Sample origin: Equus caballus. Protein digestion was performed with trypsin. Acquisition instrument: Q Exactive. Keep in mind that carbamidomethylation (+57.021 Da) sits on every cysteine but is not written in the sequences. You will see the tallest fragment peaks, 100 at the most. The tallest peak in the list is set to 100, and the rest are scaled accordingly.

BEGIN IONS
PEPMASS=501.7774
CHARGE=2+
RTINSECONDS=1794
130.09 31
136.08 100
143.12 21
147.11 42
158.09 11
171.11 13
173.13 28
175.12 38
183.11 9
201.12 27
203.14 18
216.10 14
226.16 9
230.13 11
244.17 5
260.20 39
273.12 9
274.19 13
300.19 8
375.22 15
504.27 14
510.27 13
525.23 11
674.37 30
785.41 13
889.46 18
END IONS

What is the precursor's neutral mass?
It comes to 1001.540 Da, via (m/z − 1.00728) × 2.

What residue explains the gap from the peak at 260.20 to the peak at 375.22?
Spacing 115.02 -> aspartate (D), residue mass 115.03.

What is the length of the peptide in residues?
A total of 9 residues.

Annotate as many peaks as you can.
130.09,y1-NH3
143.12,internal-GL-CO
147.11,y1
171.11,internal-GL
173.13,a2
183.11,b2-H2O
201.12,b2
216.10,internal-SQ
260.20,y2
273.12,internal-SQG
375.22,y3
504.27,y4
674.37,y6
785.41,y7-NH3
889.46,y8

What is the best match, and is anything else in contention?
ISQGLEDLK, probability 0.99

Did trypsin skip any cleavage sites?
Missed cleavages: none.

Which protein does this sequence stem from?
Anthrax toxin receptor (ANTXR2, A0A3Q2KJU5), residues 102 to 110.